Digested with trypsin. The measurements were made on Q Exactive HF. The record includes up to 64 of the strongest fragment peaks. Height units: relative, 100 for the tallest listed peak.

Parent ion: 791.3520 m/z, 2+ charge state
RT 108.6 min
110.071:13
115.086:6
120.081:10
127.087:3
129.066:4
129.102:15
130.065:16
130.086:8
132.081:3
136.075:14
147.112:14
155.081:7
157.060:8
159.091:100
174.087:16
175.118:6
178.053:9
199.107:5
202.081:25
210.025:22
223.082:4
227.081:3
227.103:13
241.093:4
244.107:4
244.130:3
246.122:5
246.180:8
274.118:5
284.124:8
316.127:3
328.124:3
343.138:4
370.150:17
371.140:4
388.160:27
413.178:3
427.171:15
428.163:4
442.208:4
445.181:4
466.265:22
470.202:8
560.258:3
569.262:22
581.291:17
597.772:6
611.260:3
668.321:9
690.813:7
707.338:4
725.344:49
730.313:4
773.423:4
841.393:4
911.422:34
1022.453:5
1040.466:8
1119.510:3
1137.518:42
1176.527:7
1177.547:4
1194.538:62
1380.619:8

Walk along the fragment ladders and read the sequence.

The precursor has m/z 791.3520 and charge 2+, which gives a neutral mass of 1580.689 Da.

y series read C-terminus first; origin at water plus a proton (19.018):
y1 147.112: +128.094 = K
y2 246.180: +99.068 = V
y4 466.265: +220.085 = tentatively G + Y, order unknown
y5 581.291: +115.026 = a mass that would fit D
y6 668.321: +87.030 = S
y7 725.344: +57.023 = G
y8 911.422: +186.078 = W
y9 1040.466: +129.044 = E
y10 1137.518: +97.052 = P
y11 1194.538: +57.020 = G
y12 1380.619: +186.081 = W
The last y ion falls 201.08 short of MH+, which corresponds to tentatively N + S, order unknown

b series, read from the N-terminus, starting from a proton (1.007):
b2 202.081: +201.074 = tentatively N + S, order unknown
b3 388.160: +186.079 = W
b4 445.181: +57.021 = G

Partial sequence: [201.074]WGPEWGS[115.026][220.085]VK.

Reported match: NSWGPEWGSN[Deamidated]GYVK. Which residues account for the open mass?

201.074 = NS (calculated 201.075)
115.026 = N[Deamidated] (calculated 115.027)
220.085 = GY (calculated 220.085)
Whole peptide: calculated 1580.690 Da, measured 1580.689.

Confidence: near certain
Annotated peaks: 159.091 imm W, 1194.538 y11, 725.344 y7, 1137.518 y10, 911.422 y8, 388.160 b3, 202.081 b2, 569.262 y10^2+, 466.265 y4, 370.150 b3-H2O, 581.291 y5, 174.087 a2, 129.102 y1-H2O, 427.171 b4-H2O, 136.075 imm Y, 147.112 y1, 227.103 internal PE, 668.321 y6, 246.180 y2, 1380.619 y12, 470.202 internal WGPE, 284.124 internal GPE, 130.086 y1-NH3, 1040.466 y9, 1176.527 y11-H2O, 155.081 internal GP, 690.813 y12^2+, 597.772 y11^2+, 199.107 internal PE-CO, 274.118 internal SW, 1022.453 y9-H2O, 246.122 internal SW-CO, 445.181 b4, 707.338 y7-H2O, 244.107 internal WG, 1119.510 y10-H2O, 316.127 internal EW, 560.258 y10-H2O^2+, 127.087 internal GP-CO, 413.178 internal PEW